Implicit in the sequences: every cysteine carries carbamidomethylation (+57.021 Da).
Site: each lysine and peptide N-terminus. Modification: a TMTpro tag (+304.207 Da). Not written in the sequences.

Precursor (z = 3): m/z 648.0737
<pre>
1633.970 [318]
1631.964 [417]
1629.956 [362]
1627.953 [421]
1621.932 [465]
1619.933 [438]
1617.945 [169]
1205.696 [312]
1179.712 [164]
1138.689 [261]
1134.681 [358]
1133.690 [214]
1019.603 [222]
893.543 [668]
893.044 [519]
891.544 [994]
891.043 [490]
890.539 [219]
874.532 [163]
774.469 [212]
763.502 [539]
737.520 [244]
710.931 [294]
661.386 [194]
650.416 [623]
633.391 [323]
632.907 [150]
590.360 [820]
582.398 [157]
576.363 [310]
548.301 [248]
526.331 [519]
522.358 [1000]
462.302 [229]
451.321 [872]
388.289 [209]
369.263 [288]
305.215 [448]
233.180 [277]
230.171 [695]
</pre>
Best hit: KWQQLQAK
Estimated probability: 99%
Modifications: only the fixed ones | Theoretical neutral mass: 1941.1982 Da | Explained intensity: 43% | Cleavages seen: 7 of 7 | Protein match: Pre-mRNA-processing-splicing factor 8 (PRPF8, Q6P2Q9) | Measured neutral mass: 1941.199 Da | Order not fixed by the main ion series: none
Fragment assignments: 305.22: tag ion | 369.26: b1++ | 451.32: y1 | 462.30: b2++ | 522.36: y2 | 526.33: b3++ | 590.36: b4++ | 633.39: y3-NH3 | 650.42: y3 | 710.93: b6++ | 737.52: b1 | 763.50: y4 | 874.53: y5-NH3 | 1179.71: b4 | 1205.70: y7

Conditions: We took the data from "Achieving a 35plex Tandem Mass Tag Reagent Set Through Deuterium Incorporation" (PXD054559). Derived from Homo sapiens. The sample: material: cells. The peptides come from proteins digested with trypsin. Fragmentation mode: HCD.